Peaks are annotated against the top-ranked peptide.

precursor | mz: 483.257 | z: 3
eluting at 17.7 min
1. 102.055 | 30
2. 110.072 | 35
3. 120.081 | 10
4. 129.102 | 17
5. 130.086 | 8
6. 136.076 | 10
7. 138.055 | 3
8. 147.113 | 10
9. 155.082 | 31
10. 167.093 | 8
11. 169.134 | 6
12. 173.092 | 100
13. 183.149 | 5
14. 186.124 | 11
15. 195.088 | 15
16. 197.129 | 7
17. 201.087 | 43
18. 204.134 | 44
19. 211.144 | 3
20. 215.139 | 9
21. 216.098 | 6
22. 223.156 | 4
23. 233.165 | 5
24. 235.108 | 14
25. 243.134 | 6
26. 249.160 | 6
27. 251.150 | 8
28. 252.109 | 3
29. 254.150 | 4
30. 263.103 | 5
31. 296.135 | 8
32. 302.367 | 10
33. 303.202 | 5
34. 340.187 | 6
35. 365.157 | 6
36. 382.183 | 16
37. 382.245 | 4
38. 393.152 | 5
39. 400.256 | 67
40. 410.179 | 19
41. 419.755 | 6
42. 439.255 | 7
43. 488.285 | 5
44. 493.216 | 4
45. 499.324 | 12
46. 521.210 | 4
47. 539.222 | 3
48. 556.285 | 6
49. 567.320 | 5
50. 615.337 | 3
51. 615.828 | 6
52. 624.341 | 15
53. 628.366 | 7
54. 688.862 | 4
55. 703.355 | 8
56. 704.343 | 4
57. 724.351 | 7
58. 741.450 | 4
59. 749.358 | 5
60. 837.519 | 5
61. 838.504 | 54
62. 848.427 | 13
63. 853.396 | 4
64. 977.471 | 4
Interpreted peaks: a2 (173.092), y4 (400.256), y8 (838.504), y2 (204.134), b2 (201.087), imm H (110.072), imm E (102.055), int. NTGH (410.179), y1-H2O (129.102), y12^2 (624.341), int. GH (195.088), y5 (499.324), y2-H2O (186.124), y1 (147.113), int. IQ(deam)-CO (215.139), y1-NH3 (130.086), int. GH-CO (167.093), int. TGH (296.135), int. PIQ(deam)V (439.255), y6 (628.366), int. VP (197.129), int. NT (216.098), int. VP-CO (169.134), y12-NH3^2 (615.828), y8^2 (419.755), int. IQ(deam) (243.134), int. PIQ(deam) (340.187), int. PI-CO (183.149), y9^2 (488.285), y11^2 (567.320), y3 (303.202), y4-H2O (382.245), y7 (741.450), int. PVG (254.150), y13^2 (688.862), int. PI (211.144), y12-H2O^2 (615.337)
Peptide candidates:
- AENTGHPIQ(deam)VPVGK - 0.99
Chemical formula: C63H102N18O21 | Matched intensity: 75% | Protein match: ATP synthase subunit beta (atpD, Q5ZRA1) | Residues: 67-80 | Measured neutral mass: 1446.749 Da

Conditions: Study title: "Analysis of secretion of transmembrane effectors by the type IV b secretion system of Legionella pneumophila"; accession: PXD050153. The sample was prepared from Legionella pneumophila. Enzyme used for proteolysis: trypsin. Mass spectrometer: Q Exactive. Fragmentation method: HCD.